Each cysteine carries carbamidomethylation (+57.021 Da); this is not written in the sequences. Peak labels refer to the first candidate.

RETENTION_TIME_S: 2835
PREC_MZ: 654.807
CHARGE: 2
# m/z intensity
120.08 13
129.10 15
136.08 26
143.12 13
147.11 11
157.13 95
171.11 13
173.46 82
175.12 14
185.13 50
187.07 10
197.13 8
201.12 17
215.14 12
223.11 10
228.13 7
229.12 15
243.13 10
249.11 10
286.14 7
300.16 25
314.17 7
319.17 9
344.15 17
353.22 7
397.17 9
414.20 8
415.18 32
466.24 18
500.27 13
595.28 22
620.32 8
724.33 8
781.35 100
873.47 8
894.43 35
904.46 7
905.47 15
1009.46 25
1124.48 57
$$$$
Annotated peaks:
y1 +R 175.12
y3 +SG 319.17
y4 +F 466.24
y5 +E 595.28
y6 +E 724.33
y7 +G 781.35
y8 +L 894.43
y9 +D 1009.46
y10 +D 1124.48
b2 +AL 185.13
b3 +D 300.16
b4 +D 415.18
b4-H2O 397.17
a2 157.13
LG-CO internal 143.12
LG internal 171.11
GE internal 187.07
LD-CO internal 201.12
LD internal 229.12
DLG internal 286.14
LDD internal 344.15
imm F 120.08
Plausible peptides:
  ALDDLGEEFSGR (99%)
Mods: none
Theoretical neutral mass: 1307.5994 Da
Cleavages seen: 9 of 11
Precursor neutral mass: 1307.599 Da
Order not fixed by the main ion series: A1-L2, S10-G11

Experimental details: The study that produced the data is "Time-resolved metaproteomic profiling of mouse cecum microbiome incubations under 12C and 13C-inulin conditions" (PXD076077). Mouse cecal microbial communities were incubated anaerobically in diluted medium with inulin, either unlabeled or uniformly 13C-labeled, to trace substrate assimilation into proteins by proteomic stable isotope probing. Samples were taken over a 24-hour time course (0–24 h) with biological replicates and analysed by label-free metaproteomics. Protease used: trypsin. MS2 spectra: HCD, acquired on Orbitrap Fusion.